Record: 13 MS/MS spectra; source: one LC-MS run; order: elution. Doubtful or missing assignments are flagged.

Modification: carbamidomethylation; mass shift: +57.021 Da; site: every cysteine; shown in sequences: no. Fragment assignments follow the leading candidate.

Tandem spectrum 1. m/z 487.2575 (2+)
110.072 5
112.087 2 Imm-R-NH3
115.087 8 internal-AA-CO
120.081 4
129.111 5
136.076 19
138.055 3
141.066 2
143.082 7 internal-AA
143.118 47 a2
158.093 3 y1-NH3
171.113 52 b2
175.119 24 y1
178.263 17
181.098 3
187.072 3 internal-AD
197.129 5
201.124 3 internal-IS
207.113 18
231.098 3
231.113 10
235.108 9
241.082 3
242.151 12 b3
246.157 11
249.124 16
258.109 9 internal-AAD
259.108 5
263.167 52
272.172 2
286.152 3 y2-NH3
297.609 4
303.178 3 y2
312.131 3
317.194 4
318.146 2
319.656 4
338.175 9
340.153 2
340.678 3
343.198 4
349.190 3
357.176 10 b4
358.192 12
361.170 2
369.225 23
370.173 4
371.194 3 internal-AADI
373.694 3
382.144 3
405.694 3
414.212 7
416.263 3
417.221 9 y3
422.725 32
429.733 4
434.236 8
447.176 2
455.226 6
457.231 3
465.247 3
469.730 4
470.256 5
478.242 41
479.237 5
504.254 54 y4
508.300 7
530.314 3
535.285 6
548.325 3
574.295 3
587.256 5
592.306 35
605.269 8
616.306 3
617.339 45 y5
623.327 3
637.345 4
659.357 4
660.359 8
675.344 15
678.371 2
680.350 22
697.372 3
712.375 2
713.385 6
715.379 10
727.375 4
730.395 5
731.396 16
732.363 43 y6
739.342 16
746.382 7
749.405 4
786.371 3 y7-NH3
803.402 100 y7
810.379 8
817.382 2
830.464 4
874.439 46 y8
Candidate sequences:
1) VAADISNQR	0.99
Bonds covered: 8 of 8 | Protein match: Glutathione hydrolase proenzyme (ggt1, Q2K8A6) | Residues: 153-161 | Taxon: Rhizobium etli | Neutral mass: 972.500 Da

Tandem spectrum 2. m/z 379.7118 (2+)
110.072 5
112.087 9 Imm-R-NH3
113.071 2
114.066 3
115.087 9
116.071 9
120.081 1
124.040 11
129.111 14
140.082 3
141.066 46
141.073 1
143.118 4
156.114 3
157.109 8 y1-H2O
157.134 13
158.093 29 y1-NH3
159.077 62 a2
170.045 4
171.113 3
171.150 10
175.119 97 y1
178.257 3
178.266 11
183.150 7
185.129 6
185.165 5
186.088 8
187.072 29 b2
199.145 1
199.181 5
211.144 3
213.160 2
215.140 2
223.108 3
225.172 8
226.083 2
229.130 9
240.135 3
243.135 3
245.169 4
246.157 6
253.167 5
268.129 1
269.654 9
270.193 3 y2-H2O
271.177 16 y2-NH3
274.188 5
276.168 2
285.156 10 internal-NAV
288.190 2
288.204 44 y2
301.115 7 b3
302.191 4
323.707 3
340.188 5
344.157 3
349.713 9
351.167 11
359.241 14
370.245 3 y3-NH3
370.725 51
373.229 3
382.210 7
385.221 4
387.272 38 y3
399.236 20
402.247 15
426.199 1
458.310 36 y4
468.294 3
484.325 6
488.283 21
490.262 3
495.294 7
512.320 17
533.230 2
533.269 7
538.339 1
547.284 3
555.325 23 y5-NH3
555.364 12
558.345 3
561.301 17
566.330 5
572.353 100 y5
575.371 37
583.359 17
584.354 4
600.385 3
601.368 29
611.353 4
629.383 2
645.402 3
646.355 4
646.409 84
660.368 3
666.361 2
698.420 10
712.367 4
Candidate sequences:
1) GENAVLR	0.98
Bonds covered: 5 of 6 | Protein match: Permease protein (RHE_CH01453, Q2KA80) | Residues: 141-147 | Taxon: Rhizobium etli | Neutral mass: 757.409 Da

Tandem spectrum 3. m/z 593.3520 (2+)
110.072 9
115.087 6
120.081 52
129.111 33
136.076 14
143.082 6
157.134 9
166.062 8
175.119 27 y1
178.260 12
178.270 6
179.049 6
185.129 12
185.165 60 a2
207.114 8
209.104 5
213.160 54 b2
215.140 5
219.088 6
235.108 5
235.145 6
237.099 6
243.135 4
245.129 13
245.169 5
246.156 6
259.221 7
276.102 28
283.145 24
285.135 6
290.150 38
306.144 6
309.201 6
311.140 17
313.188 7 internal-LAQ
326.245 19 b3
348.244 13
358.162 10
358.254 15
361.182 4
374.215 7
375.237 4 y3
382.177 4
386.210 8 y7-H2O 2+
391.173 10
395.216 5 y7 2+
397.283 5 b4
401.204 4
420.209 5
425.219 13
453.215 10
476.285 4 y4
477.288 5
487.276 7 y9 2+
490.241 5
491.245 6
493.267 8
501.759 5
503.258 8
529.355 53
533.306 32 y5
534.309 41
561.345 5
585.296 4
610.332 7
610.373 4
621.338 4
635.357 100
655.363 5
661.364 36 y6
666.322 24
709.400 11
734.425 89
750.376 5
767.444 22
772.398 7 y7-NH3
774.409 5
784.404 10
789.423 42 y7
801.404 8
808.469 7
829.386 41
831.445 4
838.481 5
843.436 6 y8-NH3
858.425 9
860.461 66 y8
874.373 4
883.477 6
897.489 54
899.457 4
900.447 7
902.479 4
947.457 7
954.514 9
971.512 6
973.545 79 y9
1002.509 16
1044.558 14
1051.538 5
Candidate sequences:
1) LVLAQQGTSLR	0.99
Bonds covered: 8 of 10 | Protein match: HTH-type transcriptional regulator TtuA (RHE_CH02047, Q2K8K5) | Residues: 192-202 | Taxon: Rhizobium etli | Neutral mass: 1184.689 Da
Probably co-isolated: RAPAVDVVIGPQTYHR, 3+, precursor 593.66. Ions: b6 610.332, b7 709.400, y6 801.404, b8 808.469, y7 858.425, y8 971.512

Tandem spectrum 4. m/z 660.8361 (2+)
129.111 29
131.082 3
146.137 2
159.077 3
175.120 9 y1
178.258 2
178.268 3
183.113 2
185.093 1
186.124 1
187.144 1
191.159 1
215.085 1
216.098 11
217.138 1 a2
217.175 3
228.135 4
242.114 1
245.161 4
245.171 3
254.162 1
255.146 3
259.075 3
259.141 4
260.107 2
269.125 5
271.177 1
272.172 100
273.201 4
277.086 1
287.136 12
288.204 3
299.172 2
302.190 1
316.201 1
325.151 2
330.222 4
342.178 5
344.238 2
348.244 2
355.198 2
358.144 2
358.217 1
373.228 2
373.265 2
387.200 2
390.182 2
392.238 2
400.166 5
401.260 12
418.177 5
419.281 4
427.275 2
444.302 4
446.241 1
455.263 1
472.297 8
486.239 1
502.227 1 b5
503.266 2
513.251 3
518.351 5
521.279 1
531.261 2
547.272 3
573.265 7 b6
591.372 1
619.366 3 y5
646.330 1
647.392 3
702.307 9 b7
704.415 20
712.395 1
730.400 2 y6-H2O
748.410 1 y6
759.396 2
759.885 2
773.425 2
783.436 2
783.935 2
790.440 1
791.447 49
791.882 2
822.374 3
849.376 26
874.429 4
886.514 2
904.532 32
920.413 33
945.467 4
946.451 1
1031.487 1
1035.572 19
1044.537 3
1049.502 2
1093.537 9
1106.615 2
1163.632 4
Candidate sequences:
1) MLDAAAEAPLYR	0.40
2) another sequence or form	0.60
Neutral mass: 1319.658 Da

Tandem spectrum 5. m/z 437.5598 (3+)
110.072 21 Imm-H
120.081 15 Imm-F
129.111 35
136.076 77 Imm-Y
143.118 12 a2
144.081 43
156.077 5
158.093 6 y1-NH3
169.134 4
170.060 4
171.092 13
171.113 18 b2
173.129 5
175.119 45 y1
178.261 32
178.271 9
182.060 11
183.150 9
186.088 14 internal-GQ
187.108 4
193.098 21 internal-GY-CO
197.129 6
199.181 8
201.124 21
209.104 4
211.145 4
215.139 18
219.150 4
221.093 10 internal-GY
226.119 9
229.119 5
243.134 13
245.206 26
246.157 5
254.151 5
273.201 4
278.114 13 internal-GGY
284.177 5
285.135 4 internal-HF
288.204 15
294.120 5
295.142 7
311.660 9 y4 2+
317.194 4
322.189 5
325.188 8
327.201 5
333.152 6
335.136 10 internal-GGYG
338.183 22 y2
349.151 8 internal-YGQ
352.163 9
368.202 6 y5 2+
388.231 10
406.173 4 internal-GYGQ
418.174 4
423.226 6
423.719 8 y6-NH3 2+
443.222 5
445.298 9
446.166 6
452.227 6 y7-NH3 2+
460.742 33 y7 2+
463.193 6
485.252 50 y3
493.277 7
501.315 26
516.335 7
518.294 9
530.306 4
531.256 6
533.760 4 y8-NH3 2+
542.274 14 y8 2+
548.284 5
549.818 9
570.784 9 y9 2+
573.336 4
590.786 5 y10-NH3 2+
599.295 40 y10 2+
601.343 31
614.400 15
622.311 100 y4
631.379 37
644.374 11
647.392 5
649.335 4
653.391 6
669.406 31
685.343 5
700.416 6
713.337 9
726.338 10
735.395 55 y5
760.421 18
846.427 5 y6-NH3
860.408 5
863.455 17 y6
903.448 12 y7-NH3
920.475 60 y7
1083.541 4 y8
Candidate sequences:
1) IGGYGQIHFYR	0.99
Bonds covered: 10 of 10 | Protein match: Lipopolysaccharide biosynthesis protein (nlpE2, Q2KC52) | Residues: 9-19 | Taxon: Rhizobium etli | Neutral mass: 1309.658 Da

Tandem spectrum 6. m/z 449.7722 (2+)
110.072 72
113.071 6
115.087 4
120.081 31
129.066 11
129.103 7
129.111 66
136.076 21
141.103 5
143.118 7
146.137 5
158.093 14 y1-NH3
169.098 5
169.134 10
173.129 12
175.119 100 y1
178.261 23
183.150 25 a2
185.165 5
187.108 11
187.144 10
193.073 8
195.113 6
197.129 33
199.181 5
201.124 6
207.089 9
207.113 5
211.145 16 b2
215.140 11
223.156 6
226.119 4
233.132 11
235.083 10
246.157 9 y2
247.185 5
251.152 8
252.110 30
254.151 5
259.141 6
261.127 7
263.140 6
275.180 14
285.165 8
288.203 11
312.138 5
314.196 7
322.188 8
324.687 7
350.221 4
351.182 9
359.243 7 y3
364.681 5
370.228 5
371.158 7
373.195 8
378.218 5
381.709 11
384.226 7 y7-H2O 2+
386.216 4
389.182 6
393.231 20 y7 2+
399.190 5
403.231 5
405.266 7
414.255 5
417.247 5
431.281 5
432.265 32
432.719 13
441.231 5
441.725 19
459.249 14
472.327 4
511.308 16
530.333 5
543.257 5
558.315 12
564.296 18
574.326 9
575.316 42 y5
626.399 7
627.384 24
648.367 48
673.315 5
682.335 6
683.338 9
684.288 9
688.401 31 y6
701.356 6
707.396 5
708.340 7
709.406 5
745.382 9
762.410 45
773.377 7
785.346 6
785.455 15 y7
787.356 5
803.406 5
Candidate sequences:
1) LPLSEIAR	0.95
Bonds covered: 6 of 7 | Protein match: Tyrosine--tRNA ligase (tyrS, Q2K7Z8) | Residues: 279-286 | Taxon: Rhizobium etli | Neutral mass: 897.530 Da

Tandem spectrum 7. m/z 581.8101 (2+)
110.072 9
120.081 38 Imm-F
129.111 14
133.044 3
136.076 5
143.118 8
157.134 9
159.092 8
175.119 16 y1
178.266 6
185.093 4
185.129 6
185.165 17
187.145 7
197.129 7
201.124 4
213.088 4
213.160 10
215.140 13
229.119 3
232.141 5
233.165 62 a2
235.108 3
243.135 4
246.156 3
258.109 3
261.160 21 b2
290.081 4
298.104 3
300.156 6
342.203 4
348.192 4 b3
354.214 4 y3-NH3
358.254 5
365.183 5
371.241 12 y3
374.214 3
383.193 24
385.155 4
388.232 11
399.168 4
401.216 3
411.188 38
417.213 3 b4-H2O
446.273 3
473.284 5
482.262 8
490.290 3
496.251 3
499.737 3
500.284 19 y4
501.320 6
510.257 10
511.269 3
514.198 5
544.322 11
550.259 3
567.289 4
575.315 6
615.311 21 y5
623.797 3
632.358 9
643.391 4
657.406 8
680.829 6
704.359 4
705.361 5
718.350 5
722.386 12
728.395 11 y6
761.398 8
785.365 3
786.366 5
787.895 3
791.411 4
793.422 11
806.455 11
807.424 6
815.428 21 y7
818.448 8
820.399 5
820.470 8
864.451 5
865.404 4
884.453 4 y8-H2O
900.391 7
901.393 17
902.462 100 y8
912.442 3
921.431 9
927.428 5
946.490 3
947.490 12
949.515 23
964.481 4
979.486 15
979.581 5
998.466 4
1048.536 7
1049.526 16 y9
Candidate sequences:
1) LFSSLDEPVR	0.99
Bonds covered: 8 of 9 | Protein match: Magnesium transporter MgtE (mgtE, Q2KAL9) | Residues: 104-113 | Taxon: Rhizobium etli | Neutral mass: 1161.606 Da

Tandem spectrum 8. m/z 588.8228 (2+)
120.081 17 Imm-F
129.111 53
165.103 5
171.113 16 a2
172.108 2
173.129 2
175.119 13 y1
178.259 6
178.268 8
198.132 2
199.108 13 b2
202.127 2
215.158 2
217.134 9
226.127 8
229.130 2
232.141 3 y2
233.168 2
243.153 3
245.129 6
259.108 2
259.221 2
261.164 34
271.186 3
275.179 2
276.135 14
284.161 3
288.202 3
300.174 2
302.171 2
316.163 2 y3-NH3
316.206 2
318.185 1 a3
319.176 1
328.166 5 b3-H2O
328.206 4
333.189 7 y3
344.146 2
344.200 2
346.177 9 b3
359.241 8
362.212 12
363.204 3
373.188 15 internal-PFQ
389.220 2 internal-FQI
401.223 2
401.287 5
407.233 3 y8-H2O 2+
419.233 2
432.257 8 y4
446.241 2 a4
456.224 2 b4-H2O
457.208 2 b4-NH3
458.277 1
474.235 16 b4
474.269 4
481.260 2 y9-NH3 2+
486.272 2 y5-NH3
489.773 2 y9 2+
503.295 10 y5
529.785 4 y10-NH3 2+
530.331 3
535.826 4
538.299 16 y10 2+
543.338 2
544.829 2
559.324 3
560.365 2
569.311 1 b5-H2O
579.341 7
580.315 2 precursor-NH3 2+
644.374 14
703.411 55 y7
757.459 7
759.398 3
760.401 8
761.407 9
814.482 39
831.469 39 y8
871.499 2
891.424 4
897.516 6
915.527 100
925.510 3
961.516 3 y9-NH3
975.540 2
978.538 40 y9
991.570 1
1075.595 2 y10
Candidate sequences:
1) TPFQISAVTGR	0.99
Bonds covered: 9 of 10 | Protein match: GTPase Obg (obg, Q2K2X6) | Residues: 303-313 | Taxon: Rhizobium etli | Neutral mass: 1175.631 Da

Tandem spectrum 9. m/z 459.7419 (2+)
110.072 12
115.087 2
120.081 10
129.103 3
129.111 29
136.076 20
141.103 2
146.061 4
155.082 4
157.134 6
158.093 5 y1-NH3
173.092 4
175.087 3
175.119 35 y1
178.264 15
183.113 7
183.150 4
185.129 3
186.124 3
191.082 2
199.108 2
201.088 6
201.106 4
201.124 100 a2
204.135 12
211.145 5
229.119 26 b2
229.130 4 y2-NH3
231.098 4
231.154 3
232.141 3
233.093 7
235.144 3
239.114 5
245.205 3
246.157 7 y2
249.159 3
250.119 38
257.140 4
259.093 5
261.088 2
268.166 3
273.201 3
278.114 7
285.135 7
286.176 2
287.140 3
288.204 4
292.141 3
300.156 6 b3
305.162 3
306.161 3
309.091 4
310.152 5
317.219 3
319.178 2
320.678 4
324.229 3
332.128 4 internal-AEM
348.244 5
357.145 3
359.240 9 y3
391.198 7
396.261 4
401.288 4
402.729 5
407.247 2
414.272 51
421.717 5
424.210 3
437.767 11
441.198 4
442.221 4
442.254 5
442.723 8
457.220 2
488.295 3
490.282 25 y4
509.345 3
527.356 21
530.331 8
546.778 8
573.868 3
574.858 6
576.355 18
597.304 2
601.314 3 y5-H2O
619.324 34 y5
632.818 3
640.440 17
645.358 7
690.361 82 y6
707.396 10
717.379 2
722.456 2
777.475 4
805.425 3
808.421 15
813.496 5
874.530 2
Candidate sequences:
1) DLAEMIAR	0.99
Bonds covered: 6 of 7 | Protein match: Sulfolipid (UDP-sulfoquinovose) biosynthesis protein (sqdB, Q2K4L2) | Residues: 310-317 | Taxon: Rhizobium etli | Neutral mass: 917.469 Da
Probably co-isolated: IATHFYDELIR, 3+, precursor 459.91. Ions: b2 185.129, b3 286.176, y2 288.204, y3 401.288, y4 530.331, y5 645.358, y6 808.421

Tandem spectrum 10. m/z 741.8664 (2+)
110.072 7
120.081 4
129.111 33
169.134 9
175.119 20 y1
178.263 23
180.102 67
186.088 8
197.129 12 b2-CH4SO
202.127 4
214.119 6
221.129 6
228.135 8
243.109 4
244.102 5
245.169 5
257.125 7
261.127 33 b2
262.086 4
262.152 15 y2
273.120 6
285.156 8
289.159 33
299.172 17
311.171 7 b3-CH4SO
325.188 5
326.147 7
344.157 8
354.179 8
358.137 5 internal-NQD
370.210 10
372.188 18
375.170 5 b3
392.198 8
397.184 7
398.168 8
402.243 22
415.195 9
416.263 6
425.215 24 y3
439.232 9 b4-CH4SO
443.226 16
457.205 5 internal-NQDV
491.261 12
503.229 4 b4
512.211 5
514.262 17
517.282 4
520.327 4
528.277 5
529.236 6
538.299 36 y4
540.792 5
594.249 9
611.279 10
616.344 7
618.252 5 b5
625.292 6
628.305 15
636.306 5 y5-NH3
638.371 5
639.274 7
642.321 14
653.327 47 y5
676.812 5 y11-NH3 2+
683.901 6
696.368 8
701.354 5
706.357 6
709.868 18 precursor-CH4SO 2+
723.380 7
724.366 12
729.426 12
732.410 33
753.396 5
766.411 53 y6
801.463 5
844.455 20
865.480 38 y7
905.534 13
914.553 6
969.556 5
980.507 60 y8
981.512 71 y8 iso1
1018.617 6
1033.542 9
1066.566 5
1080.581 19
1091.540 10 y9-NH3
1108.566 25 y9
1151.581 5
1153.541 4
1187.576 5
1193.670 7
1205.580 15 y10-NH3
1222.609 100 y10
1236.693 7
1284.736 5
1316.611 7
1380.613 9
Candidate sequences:
1) LM(ox)NQDVIDLYSR	0.99
Bonds covered: 10 of 11 | Protein match: Hypothetical conserved protein (RHE_CH00053, Q2KE50) | Residues: 202-213 | Taxon: Rhizobium etli | Neutral mass: 1481.718 Da

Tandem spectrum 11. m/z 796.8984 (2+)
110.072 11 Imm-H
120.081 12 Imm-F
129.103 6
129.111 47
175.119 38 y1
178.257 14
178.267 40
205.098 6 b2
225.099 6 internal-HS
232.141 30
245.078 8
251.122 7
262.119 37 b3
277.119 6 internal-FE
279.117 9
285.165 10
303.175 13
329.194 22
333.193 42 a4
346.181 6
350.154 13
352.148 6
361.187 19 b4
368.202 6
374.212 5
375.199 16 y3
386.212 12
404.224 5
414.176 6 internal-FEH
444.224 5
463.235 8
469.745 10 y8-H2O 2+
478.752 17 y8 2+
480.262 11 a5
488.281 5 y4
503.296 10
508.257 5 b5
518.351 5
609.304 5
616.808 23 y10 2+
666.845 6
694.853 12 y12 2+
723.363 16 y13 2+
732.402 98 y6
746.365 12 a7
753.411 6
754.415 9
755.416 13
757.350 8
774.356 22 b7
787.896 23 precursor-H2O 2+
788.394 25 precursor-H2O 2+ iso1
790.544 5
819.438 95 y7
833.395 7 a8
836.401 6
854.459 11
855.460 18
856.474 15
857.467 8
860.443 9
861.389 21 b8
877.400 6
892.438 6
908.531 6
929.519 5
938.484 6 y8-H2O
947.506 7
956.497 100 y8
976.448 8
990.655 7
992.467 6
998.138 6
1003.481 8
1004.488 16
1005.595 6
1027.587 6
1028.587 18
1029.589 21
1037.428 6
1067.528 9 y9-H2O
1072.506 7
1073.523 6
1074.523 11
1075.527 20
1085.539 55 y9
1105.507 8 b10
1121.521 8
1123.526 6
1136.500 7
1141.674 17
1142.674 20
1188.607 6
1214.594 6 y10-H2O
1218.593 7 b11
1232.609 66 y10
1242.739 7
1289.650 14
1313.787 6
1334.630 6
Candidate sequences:
1) FGGVFEHSPFIAER	0.99
Bonds covered: 11 of 13 | Protein match: 2-oxo-4-hydroxy-4-carboxy-5-ureidoimidazoline decarboxylase (RHE_CH03141, Q2K5H9) | Residues: 11-24 | Taxon: Rhizobium etli | Neutral mass: 1591.782 Da

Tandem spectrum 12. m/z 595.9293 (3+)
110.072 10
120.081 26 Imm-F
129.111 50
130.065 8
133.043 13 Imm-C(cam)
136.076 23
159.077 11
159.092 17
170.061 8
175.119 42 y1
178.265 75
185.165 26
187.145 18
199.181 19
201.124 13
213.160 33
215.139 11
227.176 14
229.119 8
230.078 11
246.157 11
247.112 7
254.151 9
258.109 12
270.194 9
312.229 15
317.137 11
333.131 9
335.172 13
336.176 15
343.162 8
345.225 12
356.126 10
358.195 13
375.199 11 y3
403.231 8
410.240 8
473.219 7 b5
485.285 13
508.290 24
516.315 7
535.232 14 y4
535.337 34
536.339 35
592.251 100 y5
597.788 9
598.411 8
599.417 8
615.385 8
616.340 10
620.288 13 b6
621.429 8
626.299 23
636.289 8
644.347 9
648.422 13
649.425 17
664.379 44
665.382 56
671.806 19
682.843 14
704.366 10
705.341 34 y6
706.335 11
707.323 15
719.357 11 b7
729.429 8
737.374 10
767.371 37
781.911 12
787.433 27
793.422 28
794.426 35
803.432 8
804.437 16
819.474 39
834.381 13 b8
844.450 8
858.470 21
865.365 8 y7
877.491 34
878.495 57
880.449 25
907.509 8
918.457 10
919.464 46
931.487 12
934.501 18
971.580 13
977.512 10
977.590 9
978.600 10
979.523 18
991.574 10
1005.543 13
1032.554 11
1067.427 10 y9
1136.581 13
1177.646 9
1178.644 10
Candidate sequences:
1) VGVGCFVDSCIGCAER	0.99
Bonds covered: 10 of 15 | Protein match: Alcohol dehydrogenase (NADP+) protein (adh, Q2K6K8) | Residues: 85-100 | Taxon: Rhizobium etli | Neutral mass: 1784.766 Da
Probably co-isolated: RLPPAIGGDLEGVYVAR, 3+, precursor 595.00. Ions: y2 246.157, b2 270.194, y3 345.225, y4 508.290, b5 535.337, b6 648.422, y6 664.379, y7 793.422, b9 877.491

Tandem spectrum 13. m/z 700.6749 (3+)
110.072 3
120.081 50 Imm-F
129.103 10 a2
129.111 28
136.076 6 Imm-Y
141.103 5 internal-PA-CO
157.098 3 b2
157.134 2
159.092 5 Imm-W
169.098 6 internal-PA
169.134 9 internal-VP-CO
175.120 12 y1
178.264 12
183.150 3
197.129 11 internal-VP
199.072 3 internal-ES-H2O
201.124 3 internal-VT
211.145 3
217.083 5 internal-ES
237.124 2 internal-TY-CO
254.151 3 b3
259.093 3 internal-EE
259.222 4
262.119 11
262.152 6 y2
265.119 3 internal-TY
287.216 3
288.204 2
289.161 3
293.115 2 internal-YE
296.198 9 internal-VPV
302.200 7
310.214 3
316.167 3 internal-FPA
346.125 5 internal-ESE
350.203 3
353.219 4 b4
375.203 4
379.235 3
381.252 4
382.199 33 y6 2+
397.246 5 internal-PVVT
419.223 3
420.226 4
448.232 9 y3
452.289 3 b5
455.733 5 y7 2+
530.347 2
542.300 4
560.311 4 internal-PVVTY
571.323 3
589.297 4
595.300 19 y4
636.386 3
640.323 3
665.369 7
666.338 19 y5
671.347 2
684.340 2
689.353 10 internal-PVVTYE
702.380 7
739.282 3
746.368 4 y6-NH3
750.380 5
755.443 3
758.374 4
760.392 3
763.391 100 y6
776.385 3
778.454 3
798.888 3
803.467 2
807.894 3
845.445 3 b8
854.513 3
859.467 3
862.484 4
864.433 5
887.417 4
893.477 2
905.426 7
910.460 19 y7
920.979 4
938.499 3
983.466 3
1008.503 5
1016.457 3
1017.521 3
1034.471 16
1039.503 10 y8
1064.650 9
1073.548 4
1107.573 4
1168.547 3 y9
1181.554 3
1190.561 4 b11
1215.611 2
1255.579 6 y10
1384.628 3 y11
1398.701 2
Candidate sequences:
1) GVPVVTYESEEFPAFWSR	0.99
Bonds covered: 15 of 17 | Protein match: Pseudouridine-5'-phosphate glycosidase (psuG, Q2K7T1) | Residues: 181-198 | Taxon: Rhizobium etli | Neutral mass: 2099.003 Da
Probably co-isolated: GHNFAIVDEVDSILVDEAR, 3+, precursor 700.35. Ions: y3 375.203, y5 589.297, b6 640.323, y6 702.380, b9 983.466, y9 1017.521

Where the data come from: Species sampled: Rhizobium etli CFN 42. Sample details: strain: CFN42; material: free-living cells; setting: free-living culture; time: 6 h growth; medium: minimal medium with ammonium chloride and succinate. The protein sample was treated with trypsin for digestion. The instrument was LTQ, and the fragmentation method was HCD.